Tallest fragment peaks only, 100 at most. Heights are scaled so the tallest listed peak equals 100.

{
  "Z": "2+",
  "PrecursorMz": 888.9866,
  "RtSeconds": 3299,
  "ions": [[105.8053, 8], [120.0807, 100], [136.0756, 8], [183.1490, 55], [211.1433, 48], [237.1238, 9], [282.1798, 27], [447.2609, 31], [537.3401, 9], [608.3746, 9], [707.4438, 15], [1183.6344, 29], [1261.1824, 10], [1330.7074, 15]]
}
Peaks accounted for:
- 237.1238: y2 +AF
- 447.2609: y4 +PL
- 537.3401: b6
- 608.3746: b7 +A
- 707.4438: b8 +V
- 1183.6344: b13
- 1330.7074: b14 +F
- 183.1490: internal-PL-CO
- 211.1433: internal-PL
- 282.1798: internal-PLA
- 120.0807: immonium F
Proposed peptide: IGLGPVAVFGASNFPLAF
Probability: 90%
Alternative assignments: none
Mods: none; Molecular formula: C87H129N19O21; Monoisotopic mass: 1775.9610 Da; Precursor error: -1.3 ppm; Bonds covered: 6 of 17; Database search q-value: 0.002; Residues whose order the peaks leave open: I1-V6, F9-N13, P15-L16, A17-F18

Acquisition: Proteolytic enzyme: trypsin. These are HCD spectra acquired on Q Exactive.